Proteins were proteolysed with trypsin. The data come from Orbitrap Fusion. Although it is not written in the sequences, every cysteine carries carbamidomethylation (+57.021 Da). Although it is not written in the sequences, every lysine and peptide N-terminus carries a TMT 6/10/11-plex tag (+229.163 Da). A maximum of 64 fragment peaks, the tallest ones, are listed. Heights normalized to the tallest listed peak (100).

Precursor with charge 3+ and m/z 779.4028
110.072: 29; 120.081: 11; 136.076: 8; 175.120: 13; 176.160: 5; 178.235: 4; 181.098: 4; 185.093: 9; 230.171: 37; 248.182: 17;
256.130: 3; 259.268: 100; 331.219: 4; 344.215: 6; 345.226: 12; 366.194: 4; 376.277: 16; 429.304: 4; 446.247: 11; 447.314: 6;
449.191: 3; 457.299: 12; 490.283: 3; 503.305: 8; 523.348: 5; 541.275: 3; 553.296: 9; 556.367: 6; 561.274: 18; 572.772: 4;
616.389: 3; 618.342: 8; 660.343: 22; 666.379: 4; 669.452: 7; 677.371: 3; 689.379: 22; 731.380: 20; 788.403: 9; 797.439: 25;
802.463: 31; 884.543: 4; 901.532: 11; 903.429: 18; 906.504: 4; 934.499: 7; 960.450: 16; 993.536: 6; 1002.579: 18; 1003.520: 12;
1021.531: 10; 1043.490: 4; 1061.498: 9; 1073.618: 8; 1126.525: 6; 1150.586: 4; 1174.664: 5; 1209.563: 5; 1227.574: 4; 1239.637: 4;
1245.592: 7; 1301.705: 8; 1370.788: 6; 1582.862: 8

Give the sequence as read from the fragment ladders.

Precursor: m/z 779.4028; charge: 3+; neutral mass: 2335.187 Da.

Reading from the C-terminal end, the y series starts at water plus a proton (19.018):
y1 175.120: +156.102 = R
y 490.283: +315.163 = a gap of unknown composition
y 618.342: +128.059 = Q
y 689.379: +71.037 = A
y 802.463: +113.084 = L/I
y 901.532: +99.069 = V
y 1002.579: +101.047 = T
y 1073.618: +71.039 = A
y 1174.664: +101.046 = T
Final y -> MH+: 1161.53 = a gap of unknown composition

b series, read from the N-terminus, beginning at a proton (1.007):
b1 331.219: +330.212 = T with the terminal +229.16
b2 446.247: +115.028 = tentatively D
b3 561.274: +115.027 = D
b4 660.343: +99.069 = V
b5 731.380: +71.037 = A
b6 788.403: +57.023 = G
b7 903.429: +115.026 = D
b8 960.450: +57.021 = G
b9 1061.498: +101.048 = T

Across the two ladders, b 1061.498 to the complement of y 1174.664: 101.04 = T

So far the sequence reads T(115.028 Da)DVAGDGTTTATVLAQ(315.163 Da)R, with masses in place of the unread parts. Mass does not tell L from I, so L stands for either.

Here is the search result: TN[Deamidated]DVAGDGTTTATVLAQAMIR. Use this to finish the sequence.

Gap 115.028 -> N[Deamidated] (115.027)
Gap 315.163 -> AMI (315.162)
The whole peptide comes to 2335.189 Da, against 2335.187 measured.

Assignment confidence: high, 99%
Peak identities:
ion	m/z
y1 +R	175.120
y4 +AMI	490.283
y5 +Q	618.342
y6 +A	689.379
y7 +L	802.463
y8 +V	901.532
y9 +T	1002.579
y10 +A	1073.618
y11 +T	1174.664
b1 +T	331.219
b2 +N[Deamidated]	446.247
b3 +D	561.274
b4 +V	660.343
b5 +A	731.380
b6 +G	788.403
b7 +D	903.429
b8 +G	960.450
b9 +T	1061.498
b9-18	1043.490
b11-18	1245.592
tag ion	230.171